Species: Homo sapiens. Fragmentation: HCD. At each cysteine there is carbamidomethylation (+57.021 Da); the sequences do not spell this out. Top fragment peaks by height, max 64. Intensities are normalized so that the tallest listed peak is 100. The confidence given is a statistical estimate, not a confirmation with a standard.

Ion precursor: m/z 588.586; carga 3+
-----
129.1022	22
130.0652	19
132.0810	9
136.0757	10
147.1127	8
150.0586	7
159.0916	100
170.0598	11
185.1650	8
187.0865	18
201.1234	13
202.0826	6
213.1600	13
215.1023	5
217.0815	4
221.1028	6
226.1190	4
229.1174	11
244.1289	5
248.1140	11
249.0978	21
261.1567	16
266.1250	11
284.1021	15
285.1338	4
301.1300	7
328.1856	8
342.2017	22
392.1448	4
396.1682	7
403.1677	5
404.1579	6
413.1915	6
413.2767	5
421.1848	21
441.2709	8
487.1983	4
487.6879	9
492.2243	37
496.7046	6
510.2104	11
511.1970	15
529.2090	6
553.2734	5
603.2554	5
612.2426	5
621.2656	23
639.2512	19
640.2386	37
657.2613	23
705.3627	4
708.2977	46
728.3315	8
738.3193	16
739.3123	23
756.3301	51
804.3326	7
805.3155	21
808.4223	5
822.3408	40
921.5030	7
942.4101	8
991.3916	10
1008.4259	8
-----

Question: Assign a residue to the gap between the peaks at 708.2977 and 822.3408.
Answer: The match is asparagine (N): gap 114.0431, residue mass 114.0429.

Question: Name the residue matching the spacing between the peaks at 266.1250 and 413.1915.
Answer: The spacing comes out at 147.0665. That corresponds to phenylalanine (F), residue mass 147.0684.

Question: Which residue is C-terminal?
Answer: Residue: lysine (K).

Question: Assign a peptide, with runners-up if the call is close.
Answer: QHFDEVWNSEACNK
Match confidence: very high

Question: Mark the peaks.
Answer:
y1-H2O	129.10
y1	147.11
imm. W	159.09
int EV-CO	201.12
int NS	202.08
int SE	217.08
int EV	229.12
y2-NH3	244.13
b2-H2O	248.11
b2-NH3	249.10
y2	261.16
b2	266.13
int HF	285.13
int WN	301.13
int FDE	392.14
b3-NH3	396.17
y3-NH3	404.16
b3	413.19
y3	421.18
y4	492.22
b4-H2O	510.21
b4-NH3	511.20
y5-H2O	603.26
y5	621.27
b5-H2O	639.25
b5-NH3	640.24
b5	657.26
y6	708.30
a6	728.33
b6-H2O	738.32
b6	756.33
y7-H2O	804.33
y7-NH3	805.32
y7	822.34
b7	942.41
y8-NH3	991.39
y8	1008.43

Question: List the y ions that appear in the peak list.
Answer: y1, y2, y3, y4, y5, y6, y7 and y8.

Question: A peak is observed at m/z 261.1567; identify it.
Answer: The ion observed at m/z 261.1567 is y2. It represents the last 2 residues (NK), charge 1+.

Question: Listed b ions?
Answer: b2, b3, b5, b6 and b7.

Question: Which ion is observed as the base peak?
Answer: The signal at m/z 159.0916 is annotated imm. W: the immonium ion of tryptophan.